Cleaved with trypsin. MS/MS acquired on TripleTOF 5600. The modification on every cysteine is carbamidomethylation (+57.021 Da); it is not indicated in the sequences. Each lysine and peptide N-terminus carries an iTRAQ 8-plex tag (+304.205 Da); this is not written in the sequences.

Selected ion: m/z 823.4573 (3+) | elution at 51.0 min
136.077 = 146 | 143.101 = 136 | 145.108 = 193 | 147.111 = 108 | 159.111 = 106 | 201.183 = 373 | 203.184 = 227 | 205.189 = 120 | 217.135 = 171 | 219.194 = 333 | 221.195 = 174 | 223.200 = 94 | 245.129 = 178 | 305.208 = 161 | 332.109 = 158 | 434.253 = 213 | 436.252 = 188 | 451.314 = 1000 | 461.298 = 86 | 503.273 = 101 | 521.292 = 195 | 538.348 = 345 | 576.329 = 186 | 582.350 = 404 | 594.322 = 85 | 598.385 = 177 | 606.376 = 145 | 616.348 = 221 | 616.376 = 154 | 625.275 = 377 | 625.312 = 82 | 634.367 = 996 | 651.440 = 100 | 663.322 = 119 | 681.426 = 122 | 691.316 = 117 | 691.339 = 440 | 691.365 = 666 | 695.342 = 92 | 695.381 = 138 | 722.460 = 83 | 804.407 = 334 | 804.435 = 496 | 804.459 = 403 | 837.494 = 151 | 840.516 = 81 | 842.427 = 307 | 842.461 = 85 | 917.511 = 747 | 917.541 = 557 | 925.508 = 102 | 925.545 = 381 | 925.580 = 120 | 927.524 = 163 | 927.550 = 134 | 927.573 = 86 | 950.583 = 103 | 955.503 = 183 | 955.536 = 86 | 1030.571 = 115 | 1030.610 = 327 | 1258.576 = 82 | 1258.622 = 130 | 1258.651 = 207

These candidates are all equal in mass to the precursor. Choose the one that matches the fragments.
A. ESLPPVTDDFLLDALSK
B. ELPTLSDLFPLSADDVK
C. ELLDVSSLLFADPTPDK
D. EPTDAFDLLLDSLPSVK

ESLPPVTDDFLLDALSK, candidate A. Matched ions (b and y): 11 for A, 2 for B, 2 for C and 2 for D.

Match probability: 99%
Peak labels: y1 +K at 451.314; y2 +S at 538.348; y3 +L at 651.440; y4 +A at 722.460; y5 +D at 837.494; y6 +L at 950.583; b1 +E at 434.253; b2 +S at 521.292; b3 +L at 634.367; b6 +PPV at 927.550; b9 +TDD at 1258.651; b2-18 at 503.273; a3 at 606.376; internal TDD at 332.109